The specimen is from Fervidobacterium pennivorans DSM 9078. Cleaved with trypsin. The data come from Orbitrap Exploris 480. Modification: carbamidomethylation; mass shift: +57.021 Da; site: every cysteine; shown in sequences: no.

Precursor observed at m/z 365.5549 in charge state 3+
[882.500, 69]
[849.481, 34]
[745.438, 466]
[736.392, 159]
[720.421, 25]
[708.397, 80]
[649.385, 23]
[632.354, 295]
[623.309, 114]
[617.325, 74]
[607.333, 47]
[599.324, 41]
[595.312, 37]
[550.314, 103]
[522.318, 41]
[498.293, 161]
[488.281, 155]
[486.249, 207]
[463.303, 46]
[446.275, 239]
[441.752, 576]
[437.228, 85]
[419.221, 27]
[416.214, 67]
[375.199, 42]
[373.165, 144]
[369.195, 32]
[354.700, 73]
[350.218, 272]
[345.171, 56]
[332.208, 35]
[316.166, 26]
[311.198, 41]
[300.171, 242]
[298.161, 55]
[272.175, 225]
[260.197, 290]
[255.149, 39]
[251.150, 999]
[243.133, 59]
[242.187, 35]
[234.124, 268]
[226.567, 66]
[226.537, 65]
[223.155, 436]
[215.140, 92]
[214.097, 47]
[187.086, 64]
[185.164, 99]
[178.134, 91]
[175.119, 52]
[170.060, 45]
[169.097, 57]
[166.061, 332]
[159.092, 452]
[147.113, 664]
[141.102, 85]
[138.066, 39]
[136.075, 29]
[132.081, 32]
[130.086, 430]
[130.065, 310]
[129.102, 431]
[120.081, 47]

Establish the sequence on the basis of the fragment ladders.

Taking the precursor at m/z 365.5549 with its charge of 3+, we get a neutral mass of 1093.643 Da.

y series read C-terminus first; origin at water plus a proton (19.018):
y1 147.113: +128.095 = K
y2 260.197: +113.084 = L/I
y3 446.275: +186.078 = W
y4 632.354: +186.079 = W
y5 745.438: +113.084 = L/I
y6 882.500: +137.062 = H
MH+ - last y ion: 212.15 = a gap that could be L/I + V

b series, read from the N-terminus, beginning at a proton (1.007):
b ion 350.218: +349.211 = an unresolved gap
b ion 463.303: +113.085 = L/I
b ion 649.385: +186.082 = W
Final b -> MH+ less water: 427.25 = an unresolved gap

What the steps support is (212.15 Da)HLWWLK; they leave the rest open. Any L could be I.

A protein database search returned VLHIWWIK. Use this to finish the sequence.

Gap 212.15 -> VL (212.152)
Calculated mass 1093.644 Da; observed 1093.643 Da.

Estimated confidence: 99%
Fragment ions: 129.10 y1-H2O, 130.09 y1-NH3, 147.11 y1, 159.09 W immonium, 185.16 a2, 223.16 int(LH-CO), 242.19 y2-H2O, 251.15 int(LH), 260.20 y2, 272.18 int(IW-CO), 300.17 int(IW), 332.21 b3-H2O, 345.17 int(WW-CO), 350.22 b3, 373.17 int(WW), 437.23 int(HIW), 441.75 y6^2+, 446.28 y3, 463.30 b4, 486.25 int(IWW), 498.29 y7^2+, 550.31 int(LHIW), 623.31 int(HIWW), 632.35 y4, 649.39 b5, 745.44 y5, 882.50 y6